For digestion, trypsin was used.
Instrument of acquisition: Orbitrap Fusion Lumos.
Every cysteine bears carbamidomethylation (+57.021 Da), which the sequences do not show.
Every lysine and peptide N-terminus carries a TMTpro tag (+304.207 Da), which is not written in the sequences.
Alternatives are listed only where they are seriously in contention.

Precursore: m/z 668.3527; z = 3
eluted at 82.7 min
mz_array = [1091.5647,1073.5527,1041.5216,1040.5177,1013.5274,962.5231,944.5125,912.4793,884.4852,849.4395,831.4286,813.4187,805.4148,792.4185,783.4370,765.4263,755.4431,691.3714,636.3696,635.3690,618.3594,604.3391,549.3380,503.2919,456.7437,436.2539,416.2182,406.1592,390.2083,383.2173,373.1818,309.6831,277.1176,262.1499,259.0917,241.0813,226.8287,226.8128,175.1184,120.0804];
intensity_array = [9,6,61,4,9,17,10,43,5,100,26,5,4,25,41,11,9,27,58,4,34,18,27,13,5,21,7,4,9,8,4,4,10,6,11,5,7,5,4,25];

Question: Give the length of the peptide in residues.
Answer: Number of residues: 15.

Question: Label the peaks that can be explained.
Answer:
- y1, 175.1184
- y2, 262.1499
- y3, 390.2083
- y4, 503.2919
- y5, 604.3391
- y6, 691.3714
- y7, 792.4185
- y8, 849.4395
- y9, 962.5231
- y10, 1091.5647
- b1, 436.2539
- b2, 549.3380
- b3, 636.3696
- b4, 783.4370
- b5, 912.4793
- b6, 1041.5216
- y3-NH3, 373.1818
- y8-H2O, 831.4286
- y8-H2O²⁺, 416.2182
- y9-H2O, 944.5125
- y10-H2O, 1073.5527
- b3-H2O, 618.3594
- b4-H2O, 765.4263
- a4, 755.4431
- a5, 884.4852
- a6, 1013.5274
- internal-EE-H2O, 241.0813
- internal-EE, 259.0917
- internal-FE, 277.1176
- internal-FEE, 406.1592
- imm F, 120.0804

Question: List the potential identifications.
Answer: MLSFEEIGTSTLQSR
Estimated confidence: confident, 99%